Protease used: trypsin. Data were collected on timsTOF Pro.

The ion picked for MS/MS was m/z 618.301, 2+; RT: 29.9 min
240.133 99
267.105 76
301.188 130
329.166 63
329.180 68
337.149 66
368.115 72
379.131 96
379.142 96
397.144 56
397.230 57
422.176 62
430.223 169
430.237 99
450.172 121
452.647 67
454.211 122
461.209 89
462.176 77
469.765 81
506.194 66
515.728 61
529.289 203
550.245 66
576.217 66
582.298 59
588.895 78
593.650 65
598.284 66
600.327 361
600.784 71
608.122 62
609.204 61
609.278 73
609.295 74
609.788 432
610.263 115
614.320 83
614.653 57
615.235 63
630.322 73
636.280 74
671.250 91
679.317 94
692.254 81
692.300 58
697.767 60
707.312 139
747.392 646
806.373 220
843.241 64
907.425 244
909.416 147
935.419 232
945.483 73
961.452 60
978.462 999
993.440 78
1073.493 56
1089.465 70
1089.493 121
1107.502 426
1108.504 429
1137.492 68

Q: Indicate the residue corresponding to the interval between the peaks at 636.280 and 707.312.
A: Peak-to-peak difference 71.032; matches alanine (A), residue mass 71.037.

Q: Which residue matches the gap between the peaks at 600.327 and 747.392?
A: Spacing 147.065 -> phenylalanine (F), residue mass 147.068.

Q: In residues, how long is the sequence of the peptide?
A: Its length is 11 residues.

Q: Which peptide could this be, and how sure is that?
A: KEAC(+57.02)FAVEGPK [99%]

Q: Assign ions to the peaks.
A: b2-H2O = 240.133, y3 = 301.188, b3 = 329.180, int AC(+57.02)F = 379.142, y4 = 430.223, y8^2+ = 454.211, y5 = 529.289, y6 = 600.327, p-H2O^2+ = 609.295, p-NH3^2+ = 609.788, b5 = 636.280, a6 = 679.317, b6 = 707.312, y7 = 747.392, b7 = 806.373, y8 = 907.425, b8 = 935.419, y9-NH3 = 961.452, y9 = 978.462, b10 = 1089.493, y10 = 1107.502, y10 13C = 1108.504

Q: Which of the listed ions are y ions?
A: y3, y4, y5, y6, y7, y8, y9 and y10.

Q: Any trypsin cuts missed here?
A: 1 altogether: after K1.

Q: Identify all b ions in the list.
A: b3, b5, b6, b7, b8 and b10.

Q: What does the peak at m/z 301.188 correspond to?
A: Assignment for m/z 301.188: y3, i.e. the last 3 residues (GPK), charge 1+.